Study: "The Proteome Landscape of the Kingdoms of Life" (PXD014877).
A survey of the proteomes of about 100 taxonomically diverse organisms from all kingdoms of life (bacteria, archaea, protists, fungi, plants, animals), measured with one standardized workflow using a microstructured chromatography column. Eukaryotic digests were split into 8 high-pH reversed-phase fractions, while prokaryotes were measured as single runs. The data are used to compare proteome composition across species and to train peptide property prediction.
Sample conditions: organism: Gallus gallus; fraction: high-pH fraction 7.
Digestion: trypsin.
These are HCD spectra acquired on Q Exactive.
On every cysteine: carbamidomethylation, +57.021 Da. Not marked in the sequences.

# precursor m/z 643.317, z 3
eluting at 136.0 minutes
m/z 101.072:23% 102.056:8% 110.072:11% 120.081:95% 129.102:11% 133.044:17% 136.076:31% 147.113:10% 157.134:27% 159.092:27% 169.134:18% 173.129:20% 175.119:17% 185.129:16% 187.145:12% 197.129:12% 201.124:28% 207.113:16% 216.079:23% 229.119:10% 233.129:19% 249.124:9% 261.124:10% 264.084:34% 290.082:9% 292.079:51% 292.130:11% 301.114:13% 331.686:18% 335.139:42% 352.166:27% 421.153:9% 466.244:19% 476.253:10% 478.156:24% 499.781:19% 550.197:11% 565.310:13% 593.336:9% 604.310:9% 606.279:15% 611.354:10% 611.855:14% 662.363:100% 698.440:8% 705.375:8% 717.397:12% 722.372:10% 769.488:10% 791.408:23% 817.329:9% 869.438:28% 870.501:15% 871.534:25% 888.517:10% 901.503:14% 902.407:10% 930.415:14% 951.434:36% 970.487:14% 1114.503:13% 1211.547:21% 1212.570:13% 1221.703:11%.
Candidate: ALQSGFLPYCEPVYQR
Chance of being right: 0.99
Not ruled out: none found
Mods: only the fixed ones; Formula: C88H130N22O25S; Calculated mass: 1926.9298 Da; Explained intensity: 44%; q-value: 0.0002; Order not fixed by the main ion series: A1-L2, Q3-F6, Y14-Q15
Labelled peaks:
m/z 101.072:23% [imm. Q] 102.056:8% [imm. E] 110.072:11% [n/a] 120.081:95% [imm. F] 129.102:11% [n/a] 133.044:17% [imm. C(cam)] 136.076:31% [imm. Y] 147.113:10% [n/a] 157.134:27% [a2+] 159.092:27% [n/a] 169.134:18% [n/a] 173.129:20% [n/a] 175.119:17% [y1+] 185.129:16% [b2+] 187.145:12% [n/a] 197.129:12% [n/a] 201.124:28% [n/a] 207.113:16% [n/a] 216.079:23% [n/a] 229.119:10% [n/a] 233.129:19% [n/a] 249.124:9% [n/a] 261.124:10% [n/a] 264.084:34% [n/a] 290.082:9% [n/a] 292.079:51% [n/a] 292.130:11% [SGF internal] 301.114:13% [n/a] 331.686:18% [y5++] 335.139:42% [n/a] 352.166:27% [n/a] 421.153:9% [PYC internal] 466.244:19% [y3+] 476.253:10% [n/a] 478.156:24% [n/a] 499.781:19% [n/a] 550.197:11% [PYCE internal] 565.310:13% [y4+] 593.336:9% [n/a] 604.310:9% [b6+] 606.279:15% [y9++] 611.354:10% [n/a] 611.855:14% [n/a] 662.363:100% [y5+] 698.440:8% [n/a] 705.375:8% [n/a] 717.397:12% [b7+] 722.372:10% [n/a] 769.488:10% [n/a] 791.408:23% [y6+] 817.329:9% [n/a] 869.438:28% [n/a] 870.501:15% [n/a] 871.534:25% [n/a] 888.517:10% [n/a] 901.503:14% [n/a] 902.407:10% [n/a] 930.415:14% [n/a] 951.434:36% [y7+] 970.487:14% [n/a] 1114.503:13% [y8+] 1211.547:21% [y9+] 1212.570:13% [n/a] 1221.703:11% [n/a].